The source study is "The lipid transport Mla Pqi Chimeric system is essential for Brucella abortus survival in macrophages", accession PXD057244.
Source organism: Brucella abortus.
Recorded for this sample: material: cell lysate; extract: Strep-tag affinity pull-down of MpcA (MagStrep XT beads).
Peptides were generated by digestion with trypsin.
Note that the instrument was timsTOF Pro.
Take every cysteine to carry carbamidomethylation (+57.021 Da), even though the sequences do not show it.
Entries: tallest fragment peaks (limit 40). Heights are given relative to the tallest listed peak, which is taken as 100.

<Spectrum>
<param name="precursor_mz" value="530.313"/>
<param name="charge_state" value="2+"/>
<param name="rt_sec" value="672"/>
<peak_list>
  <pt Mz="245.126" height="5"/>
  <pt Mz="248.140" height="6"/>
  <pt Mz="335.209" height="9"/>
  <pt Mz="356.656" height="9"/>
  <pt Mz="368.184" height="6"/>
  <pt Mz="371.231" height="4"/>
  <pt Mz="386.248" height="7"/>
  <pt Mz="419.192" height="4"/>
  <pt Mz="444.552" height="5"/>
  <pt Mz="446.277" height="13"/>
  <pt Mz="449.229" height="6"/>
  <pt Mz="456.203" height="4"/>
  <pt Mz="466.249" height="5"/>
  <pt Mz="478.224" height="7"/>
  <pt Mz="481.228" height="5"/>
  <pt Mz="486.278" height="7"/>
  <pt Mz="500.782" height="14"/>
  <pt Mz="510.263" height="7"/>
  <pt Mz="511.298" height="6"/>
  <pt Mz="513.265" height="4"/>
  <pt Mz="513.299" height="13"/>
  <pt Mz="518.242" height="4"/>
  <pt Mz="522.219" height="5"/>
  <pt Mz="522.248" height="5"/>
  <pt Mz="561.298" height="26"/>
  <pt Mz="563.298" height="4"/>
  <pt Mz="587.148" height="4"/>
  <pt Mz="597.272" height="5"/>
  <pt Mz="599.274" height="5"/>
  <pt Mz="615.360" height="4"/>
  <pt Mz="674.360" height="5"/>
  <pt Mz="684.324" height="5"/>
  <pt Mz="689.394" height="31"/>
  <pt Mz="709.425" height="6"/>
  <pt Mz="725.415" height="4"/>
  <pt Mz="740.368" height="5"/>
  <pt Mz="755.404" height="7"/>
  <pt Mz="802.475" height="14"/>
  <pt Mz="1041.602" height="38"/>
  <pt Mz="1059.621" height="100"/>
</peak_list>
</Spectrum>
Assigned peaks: y4 446.277; y5 561.298; y6 689.394; y7 802.475; b3 371.231; y2-NH3 245.126; precursor 1059.621
Match: EKLKDAISR (almost certain)
Chemical formula: C45H82N14O15
Theoretical neutral mass: 1058.6084 Da
Explained intensity: 46%
Protein's organism: Brucella abortus
Precursor neutral mass: 1058.611 Da